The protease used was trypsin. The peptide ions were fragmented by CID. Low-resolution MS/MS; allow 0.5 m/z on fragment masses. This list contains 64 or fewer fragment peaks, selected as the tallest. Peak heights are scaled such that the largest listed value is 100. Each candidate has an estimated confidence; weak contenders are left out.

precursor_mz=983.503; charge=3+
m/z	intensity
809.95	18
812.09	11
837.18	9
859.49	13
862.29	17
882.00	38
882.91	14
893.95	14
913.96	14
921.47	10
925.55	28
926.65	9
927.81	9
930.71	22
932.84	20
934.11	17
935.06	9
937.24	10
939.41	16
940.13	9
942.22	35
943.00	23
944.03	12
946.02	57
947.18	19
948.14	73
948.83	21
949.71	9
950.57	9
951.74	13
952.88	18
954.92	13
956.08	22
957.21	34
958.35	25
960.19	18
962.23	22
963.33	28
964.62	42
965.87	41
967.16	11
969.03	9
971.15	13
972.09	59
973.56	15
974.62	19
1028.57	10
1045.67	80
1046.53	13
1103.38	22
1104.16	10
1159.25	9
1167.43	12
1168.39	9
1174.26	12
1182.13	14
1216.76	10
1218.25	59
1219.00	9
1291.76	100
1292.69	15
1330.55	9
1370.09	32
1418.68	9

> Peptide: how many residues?
The peptide has 26 residues.

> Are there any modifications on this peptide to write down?
No, there is none to report.

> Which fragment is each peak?
809.95 is y(14)²⁺, 859.49 is b(8), 862.29 is b(16)²⁺, 946.02 is y(25)³⁺, 964.62 is y(8), 972.09 is y(17)²⁺, 1045.67 is y(18)²⁺, 1103.38 is y(19)²⁺ or b(10), 1218.25 is y(21)²⁺, 1291.76 is y(22)²⁺, 1370.09 is y(24)²⁺

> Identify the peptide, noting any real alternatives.
* IPGVFTEDFPARPPVVFDYTSQNVPR [almost certain, 99%]

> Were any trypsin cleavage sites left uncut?
Missed cleavages: none.